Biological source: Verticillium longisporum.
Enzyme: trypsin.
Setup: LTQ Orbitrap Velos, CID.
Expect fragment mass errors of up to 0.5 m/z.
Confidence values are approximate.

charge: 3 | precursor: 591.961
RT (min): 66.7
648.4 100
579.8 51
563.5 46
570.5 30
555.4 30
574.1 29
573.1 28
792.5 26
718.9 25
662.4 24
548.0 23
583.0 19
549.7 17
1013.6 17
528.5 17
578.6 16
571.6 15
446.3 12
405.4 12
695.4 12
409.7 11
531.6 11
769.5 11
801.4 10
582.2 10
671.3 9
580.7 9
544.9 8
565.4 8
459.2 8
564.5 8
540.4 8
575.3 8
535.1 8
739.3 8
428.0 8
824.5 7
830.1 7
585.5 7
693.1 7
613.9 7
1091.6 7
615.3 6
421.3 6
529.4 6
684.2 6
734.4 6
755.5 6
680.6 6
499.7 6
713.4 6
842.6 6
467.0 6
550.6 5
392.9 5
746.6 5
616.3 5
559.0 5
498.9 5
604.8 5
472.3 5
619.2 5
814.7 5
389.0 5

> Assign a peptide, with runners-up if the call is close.
ATFLDFFNGLGDESIK
Match confidence: 99%

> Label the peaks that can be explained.
648.4	y6
563.5	b10^2+
792.5	y14-H2O^2+
662.4	y12-H2O^2+
1013.6	b9
405.4	a4
695.4	b6
409.7	y8^2+
531.6	y10-H2O^2+
801.4	y14^2+ or y8-NH3
671.3	y12^2+
540.4	y10^2+
824.5	b7-H2O
613.9	y11^2+
842.6	b7
467.0	y9^2+

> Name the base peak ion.
m/z 648.4, ion y6, the last 6 residues (GDESIK), charge 1+.

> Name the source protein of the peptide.
Peptidase M1 leukotriene A4 hydrolase/aminopeptidase C-terminal domain-containing protein (BN1723_005725, A0A0G4NB30), residues 229 to 244; it is shared, with other genes numbering 3.

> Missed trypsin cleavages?
Zero.

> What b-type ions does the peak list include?
b6, b7, b9 and b10.